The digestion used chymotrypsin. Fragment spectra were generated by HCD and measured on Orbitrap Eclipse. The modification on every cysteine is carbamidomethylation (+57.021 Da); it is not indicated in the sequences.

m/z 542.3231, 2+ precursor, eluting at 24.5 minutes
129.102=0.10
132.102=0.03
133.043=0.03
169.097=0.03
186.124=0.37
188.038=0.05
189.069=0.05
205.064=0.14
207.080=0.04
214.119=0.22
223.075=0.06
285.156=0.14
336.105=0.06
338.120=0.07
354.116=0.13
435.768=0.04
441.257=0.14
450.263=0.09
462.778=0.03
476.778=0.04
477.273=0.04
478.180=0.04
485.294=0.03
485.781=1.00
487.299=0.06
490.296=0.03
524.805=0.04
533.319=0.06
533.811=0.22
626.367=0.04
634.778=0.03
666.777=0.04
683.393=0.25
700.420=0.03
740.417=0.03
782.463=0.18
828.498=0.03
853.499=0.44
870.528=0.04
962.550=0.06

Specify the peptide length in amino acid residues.
A total of 11 residues.

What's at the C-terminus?
Residue: leucine or isoleucine (L/I).

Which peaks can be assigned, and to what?
- 132.102: y1 +L
- 487.299: y5
- 700.420: y7 +GR
- 870.528: y9 +AV
- 435.768: y9++
- 214.119: b2 +NV
- 285.156: b3 +A
- 441.257: b9++
- 476.778: b10++ +A
- 626.367: y6-NH3
- 683.393: y7-NH3
- 782.463: y8-NH3
- 853.499: y9-NH3
- 186.124: a2
- 533.319: precursor-H2O++
- 533.811: precursor-NH3++

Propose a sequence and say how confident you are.
NVAVGRAGRAL
Match probability: 0.99

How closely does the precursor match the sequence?
The deviation from the calculated m/z of 542.3227 is +0.7 ppm.

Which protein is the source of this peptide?
Isoform IIb of Profilin-2 (PFN2, P35080-2), residues 100 to 110.

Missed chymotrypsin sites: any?
Count: 0.

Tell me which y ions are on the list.
y1, y5, y7 and y9.